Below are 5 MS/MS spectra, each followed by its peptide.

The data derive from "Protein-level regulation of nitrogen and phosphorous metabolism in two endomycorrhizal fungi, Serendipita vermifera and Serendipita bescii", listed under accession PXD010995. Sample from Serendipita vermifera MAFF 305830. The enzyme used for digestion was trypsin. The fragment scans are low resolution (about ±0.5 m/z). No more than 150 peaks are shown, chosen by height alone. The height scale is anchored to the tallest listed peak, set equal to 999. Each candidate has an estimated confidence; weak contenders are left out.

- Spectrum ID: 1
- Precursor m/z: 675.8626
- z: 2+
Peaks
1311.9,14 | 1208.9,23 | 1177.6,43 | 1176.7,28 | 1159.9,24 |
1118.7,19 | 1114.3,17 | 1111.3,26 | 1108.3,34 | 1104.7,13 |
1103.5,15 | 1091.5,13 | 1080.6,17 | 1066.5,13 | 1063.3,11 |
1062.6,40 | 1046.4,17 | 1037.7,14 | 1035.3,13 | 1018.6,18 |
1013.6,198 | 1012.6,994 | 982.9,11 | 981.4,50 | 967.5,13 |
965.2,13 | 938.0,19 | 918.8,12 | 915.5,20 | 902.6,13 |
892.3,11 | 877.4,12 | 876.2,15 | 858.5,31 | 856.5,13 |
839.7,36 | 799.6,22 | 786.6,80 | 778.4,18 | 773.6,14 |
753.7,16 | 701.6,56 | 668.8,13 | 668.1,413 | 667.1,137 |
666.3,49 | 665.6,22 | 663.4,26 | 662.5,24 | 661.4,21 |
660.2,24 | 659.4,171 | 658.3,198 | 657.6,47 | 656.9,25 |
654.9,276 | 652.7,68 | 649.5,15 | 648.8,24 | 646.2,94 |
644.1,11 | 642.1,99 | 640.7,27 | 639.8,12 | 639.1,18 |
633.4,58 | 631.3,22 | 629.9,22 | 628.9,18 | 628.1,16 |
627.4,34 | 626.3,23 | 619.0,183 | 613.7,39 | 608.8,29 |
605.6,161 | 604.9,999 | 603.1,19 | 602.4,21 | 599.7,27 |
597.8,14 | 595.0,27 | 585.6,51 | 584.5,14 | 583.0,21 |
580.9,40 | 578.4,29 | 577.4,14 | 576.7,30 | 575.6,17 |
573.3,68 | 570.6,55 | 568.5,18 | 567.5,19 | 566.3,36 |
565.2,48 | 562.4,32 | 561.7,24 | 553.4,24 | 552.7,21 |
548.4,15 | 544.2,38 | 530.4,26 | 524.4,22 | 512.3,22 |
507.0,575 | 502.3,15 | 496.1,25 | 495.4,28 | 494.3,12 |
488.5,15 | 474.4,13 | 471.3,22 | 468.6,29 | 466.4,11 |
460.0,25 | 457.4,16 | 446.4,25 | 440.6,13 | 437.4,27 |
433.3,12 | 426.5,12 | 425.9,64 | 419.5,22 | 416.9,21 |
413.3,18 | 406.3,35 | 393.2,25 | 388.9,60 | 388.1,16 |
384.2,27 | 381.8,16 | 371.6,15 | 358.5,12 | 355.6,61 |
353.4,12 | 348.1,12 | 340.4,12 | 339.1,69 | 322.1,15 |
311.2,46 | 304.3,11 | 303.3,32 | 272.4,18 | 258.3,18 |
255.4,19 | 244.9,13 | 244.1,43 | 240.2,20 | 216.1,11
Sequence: AAPVPENVQQAAR
Probability: 99%
Fragment assignments: 311.2 is a4; 339.1 is b4; 507.0 is y9²⁺; 565.2 is b6; 573.3 is y5; 604.9 is y11²⁺; 667.1 is prec-H2O²⁺; 786.6 is y7; 915.5 is y8; 1012.6 is y9; 1013.6 is y9 iso1; 1176.7 is b12

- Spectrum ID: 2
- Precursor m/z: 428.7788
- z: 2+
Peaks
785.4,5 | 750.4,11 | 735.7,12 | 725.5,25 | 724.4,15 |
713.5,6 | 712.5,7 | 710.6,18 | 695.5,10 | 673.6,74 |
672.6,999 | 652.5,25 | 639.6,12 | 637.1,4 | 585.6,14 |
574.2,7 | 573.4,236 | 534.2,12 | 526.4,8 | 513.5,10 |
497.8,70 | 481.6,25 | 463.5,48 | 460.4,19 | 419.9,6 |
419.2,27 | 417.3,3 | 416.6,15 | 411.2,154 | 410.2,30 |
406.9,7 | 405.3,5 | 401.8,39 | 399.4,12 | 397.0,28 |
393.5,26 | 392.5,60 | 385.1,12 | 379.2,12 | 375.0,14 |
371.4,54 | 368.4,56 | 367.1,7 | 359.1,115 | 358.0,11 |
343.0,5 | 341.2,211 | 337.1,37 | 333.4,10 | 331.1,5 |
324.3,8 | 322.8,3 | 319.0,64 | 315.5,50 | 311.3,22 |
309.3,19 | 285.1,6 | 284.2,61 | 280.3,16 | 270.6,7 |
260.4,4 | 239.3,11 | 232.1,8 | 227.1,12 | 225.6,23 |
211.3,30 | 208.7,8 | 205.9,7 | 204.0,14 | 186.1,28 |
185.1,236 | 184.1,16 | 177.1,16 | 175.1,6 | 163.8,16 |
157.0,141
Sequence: AIVLELAK
Probability: 99%
Fragment assignments: 157.0 is a2; 185.1 is b2; 284.2 is b3; 573.4 is y5; 574.2 is y5 iso1; 672.6 is y6; 673.6 is y6 iso1

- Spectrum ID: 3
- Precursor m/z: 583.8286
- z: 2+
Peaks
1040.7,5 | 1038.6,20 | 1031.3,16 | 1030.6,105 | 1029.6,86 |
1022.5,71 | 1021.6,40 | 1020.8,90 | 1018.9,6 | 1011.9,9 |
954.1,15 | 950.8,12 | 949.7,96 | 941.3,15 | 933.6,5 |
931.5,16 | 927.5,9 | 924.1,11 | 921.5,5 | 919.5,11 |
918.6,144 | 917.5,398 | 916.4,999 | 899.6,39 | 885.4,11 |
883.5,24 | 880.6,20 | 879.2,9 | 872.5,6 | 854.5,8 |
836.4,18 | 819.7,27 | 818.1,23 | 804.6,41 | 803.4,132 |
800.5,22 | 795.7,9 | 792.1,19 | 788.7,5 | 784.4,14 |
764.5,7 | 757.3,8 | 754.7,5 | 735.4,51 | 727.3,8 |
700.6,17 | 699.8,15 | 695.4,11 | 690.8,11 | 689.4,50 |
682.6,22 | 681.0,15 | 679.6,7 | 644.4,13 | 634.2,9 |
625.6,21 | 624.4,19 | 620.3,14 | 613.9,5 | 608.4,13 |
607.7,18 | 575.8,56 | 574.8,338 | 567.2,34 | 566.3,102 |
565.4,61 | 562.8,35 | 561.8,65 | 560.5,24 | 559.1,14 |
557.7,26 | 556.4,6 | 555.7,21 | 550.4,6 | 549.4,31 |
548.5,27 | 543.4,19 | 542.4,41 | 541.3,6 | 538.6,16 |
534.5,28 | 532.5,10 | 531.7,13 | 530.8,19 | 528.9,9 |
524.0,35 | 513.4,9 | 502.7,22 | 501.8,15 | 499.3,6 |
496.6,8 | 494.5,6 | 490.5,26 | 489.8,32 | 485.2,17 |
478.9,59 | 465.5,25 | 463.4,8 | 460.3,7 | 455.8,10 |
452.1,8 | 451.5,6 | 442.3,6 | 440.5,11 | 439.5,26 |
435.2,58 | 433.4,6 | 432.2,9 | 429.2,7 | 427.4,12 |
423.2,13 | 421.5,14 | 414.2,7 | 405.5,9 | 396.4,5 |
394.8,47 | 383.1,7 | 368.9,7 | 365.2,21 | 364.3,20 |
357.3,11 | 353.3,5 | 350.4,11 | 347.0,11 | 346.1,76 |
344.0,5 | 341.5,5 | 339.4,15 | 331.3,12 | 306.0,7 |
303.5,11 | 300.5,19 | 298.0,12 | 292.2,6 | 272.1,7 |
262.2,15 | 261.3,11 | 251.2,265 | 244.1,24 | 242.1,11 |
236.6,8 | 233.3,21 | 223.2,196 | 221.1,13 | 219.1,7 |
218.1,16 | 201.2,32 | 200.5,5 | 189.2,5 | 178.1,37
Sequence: HIINEQTIAK
Probability: 99%
Fragment assignments: 201.2 is y2-NH3; 223.2 is a2; 251.2 is b2; 346.1 is b3-H2O; 364.3 is b3; 542.4 is y5-H2O; 543.4 is y5-H2O iso1; 574.8 is prec-H2O²⁺; 689.4 is y6; 735.4 is b6; 803.4 is y7; 804.6 is y7 iso1; 916.4 is y8; 917.5 is y8 iso1; 949.7 is b8; 950.8 is b8 iso1; 1020.8 is b9; 1021.6 is b9 iso1; 1029.6 is y9

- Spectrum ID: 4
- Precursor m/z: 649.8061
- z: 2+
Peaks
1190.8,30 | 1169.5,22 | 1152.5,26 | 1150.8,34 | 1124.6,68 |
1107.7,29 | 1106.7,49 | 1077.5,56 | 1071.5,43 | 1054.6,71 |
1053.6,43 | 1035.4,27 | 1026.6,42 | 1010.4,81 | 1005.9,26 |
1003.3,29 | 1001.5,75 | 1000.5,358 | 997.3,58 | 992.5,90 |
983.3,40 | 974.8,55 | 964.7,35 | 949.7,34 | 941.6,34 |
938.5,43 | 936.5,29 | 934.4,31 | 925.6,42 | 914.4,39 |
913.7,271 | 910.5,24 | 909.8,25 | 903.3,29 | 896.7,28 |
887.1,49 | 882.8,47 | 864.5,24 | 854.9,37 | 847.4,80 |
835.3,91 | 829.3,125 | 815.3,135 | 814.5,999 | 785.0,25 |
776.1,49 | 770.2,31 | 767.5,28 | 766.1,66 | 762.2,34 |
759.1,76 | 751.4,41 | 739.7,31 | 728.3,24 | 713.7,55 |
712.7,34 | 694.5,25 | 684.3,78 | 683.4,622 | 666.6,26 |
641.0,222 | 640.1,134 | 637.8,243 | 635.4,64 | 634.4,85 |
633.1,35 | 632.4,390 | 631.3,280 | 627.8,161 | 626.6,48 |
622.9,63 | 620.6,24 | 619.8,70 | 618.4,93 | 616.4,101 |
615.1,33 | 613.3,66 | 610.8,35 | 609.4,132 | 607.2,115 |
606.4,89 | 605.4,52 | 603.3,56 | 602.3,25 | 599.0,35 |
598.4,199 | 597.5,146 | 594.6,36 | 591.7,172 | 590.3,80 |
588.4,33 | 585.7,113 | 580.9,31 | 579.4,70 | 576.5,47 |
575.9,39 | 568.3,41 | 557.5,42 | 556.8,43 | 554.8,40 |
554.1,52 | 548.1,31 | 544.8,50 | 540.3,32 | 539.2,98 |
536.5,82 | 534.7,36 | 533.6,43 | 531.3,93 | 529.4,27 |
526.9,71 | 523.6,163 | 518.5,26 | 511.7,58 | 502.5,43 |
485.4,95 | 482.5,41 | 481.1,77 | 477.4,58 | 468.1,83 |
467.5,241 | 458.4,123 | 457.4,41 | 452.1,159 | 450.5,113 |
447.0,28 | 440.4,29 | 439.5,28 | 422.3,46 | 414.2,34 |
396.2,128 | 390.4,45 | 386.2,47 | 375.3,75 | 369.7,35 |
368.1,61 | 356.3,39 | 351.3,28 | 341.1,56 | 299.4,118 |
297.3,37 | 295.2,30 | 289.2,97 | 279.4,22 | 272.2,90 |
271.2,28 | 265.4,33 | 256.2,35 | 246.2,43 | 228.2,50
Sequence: AGVASVMC[Carbamidomethyl]AYNR
Probability: 99%
Fragment assignments: 228.2 is b3; 272.2 is y2-NH3; 289.2 is y2; 299.4 is b4; 452.1 is y3; 467.5 is b6-H2O; 485.4 is b6; 523.6 is y4; 536.5 is y9²⁺; 598.4 is b7-H2O; 616.4 is b7; 641.0 is prec-H2O²⁺; 683.4 is y5; 684.3 is y5 iso1; 814.5 is y6; 815.3 is y6 iso1; 847.4 is b9; 913.7 is y7; 992.5 is b10-H2O; 1000.5 is y8; 1001.5 is y8 iso1; 1010.4 is b10; 1106.7 is b11-H2O; 1124.6 is b11

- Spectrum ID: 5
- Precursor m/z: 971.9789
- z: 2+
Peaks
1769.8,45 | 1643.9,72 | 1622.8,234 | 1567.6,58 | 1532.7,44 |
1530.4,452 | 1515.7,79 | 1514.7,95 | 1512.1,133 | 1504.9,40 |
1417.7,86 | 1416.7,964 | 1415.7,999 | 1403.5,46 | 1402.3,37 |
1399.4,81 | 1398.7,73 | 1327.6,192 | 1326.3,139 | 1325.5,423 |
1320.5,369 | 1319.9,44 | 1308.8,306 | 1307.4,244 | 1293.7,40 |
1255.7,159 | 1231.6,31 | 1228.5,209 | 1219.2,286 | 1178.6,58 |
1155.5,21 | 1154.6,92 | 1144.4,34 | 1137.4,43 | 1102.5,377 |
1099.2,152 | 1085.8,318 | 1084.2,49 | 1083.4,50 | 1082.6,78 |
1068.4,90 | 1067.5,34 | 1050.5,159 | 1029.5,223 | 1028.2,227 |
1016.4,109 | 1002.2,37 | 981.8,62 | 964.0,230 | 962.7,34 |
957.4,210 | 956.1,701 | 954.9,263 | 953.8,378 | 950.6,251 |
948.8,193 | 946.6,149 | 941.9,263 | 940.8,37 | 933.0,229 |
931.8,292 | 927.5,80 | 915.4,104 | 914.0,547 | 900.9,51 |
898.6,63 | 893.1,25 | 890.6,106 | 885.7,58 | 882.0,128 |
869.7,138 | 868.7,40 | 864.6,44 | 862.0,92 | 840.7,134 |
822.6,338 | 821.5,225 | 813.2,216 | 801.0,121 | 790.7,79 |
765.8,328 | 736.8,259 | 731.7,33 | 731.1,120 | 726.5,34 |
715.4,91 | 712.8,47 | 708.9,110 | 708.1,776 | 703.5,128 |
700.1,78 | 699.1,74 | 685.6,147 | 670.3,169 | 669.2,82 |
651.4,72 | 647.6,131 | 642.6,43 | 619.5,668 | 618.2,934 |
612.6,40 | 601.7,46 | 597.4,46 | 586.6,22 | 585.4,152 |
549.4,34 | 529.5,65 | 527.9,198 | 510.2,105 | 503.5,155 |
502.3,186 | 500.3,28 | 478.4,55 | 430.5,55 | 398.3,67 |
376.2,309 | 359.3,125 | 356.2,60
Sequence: IWLDPSEQNEIGNANSR
Probability: 90%
Fragment assignments: 376.2 is y3; 500.3 is a4; 510.2 is b4-H2O; 597.4 is a5; 618.2 is y6; 708.1 is y13²⁺; 731.1 is y7; 765.8 is y14²⁺; 822.6 is y15²⁺; 915.4 is y16²⁺; 957.4 is y9-NH3; 1102.5 is y10; 1231.6 is y11; 1325.5 is b11; 1326.3 is b11 iso1; 1398.7 is y13-NH3; 1415.7 is y13; 1416.7 is y13 iso1; 1530.4 is y14; 1567.6 is b14; 1643.9 is y15